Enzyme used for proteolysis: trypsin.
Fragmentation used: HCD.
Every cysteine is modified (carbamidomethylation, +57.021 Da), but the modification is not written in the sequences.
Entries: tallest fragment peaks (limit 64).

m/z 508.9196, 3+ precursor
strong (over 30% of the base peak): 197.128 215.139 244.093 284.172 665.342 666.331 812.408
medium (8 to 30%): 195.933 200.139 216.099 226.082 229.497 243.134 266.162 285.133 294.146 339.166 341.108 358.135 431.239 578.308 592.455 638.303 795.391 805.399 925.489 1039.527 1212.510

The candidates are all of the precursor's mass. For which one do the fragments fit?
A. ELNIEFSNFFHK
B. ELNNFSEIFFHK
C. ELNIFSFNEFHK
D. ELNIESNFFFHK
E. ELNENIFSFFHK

E. Matching the b and y ions to the spectrum gives 4 for A, 4 for B, 3 for C, 4 for D and 8 for E.

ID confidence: 90%
Peak annotations: 284.172: y2+ | 431.239: y3+ | 578.308: y4+ | 665.342: y5+ | 812.408: y6+ | 925.489: y7+ | 1039.527: y8+ | 243.134: b2+ | 266.162: y2-H2O+ | 795.391: y6-NH3+ | 339.166: b3-H2O+ | 215.139: a2+ | 216.099: int NE-CO | 226.082: int NE-H2O | 244.093: int NE | 285.133: int FH | 358.135: int NEN